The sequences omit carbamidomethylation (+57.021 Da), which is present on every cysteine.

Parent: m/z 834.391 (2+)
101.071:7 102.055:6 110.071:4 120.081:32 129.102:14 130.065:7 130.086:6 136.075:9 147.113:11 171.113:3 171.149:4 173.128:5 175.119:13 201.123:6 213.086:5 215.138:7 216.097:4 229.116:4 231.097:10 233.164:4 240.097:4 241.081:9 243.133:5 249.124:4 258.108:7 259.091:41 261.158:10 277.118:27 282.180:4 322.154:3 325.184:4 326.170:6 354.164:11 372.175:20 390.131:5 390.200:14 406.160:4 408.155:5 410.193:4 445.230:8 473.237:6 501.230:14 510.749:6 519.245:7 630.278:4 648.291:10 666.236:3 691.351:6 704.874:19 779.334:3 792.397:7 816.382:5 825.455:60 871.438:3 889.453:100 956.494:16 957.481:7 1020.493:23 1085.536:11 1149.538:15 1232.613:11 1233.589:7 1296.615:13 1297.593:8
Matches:
#1 EQ(+0.98)IFEMPTGGAAIM(+15.99)R [95%]
Theoretical neutral mass: 1666.7695 Da | Explained intensity: 75% | Bond coverage: 9 of 14 | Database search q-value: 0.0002 | Measured neutral mass: 1666.767 Da | Order not fixed by the main ion series: E1-Q2, G9-I13
Ion assignments:
102.055 → a1
120.081 → immonium F
175.119 → y1
215.138 → int. Q(+0.98)I-CO
216.097 → int. TGG
231.097 → a2
233.164 → int. IF-CO
241.081 → b2-H2O
243.133 → int. Q(+0.98)I
249.124 → int. FE-CO
259.091 → b2
261.158 → int. IF
277.118 → int. FE
322.154 → y2
354.164 → b3-H2O
372.175 → b3
390.200 → int. Q(+0.98)IF
408.155 → int. FEM
445.230 → y9^2
501.230 → b4-H2O
510.749 → y10^2
519.245 → b4
630.278 → b5-H2O
648.291 → b5
691.351 → y7
779.334 → b6
792.397 → y8
825.455 → y9-CH4SO
871.438 → y9-H2O
889.453 → y9
956.494 → y10-CH4SO
1020.493 → y10
1085.536 → y11-CH4SO
1149.538 → y11
1232.613 → y12-CH4SO
1296.615 → y12

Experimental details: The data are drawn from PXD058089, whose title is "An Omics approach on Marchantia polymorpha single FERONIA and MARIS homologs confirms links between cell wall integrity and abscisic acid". The origin of the sample is Marchantia polymorpha. The sample: run type: fraction series; material: thallus with rhizoids; pooled conditions: Tak-1, Tak-2, Mpfer-1, Mpmri-1; extract: strong cation exchange fractionation; fraction: SCX fraction 6. Digestion protease: trypsin. Instrument: Q Exactive Plus (fragmentation by HCD).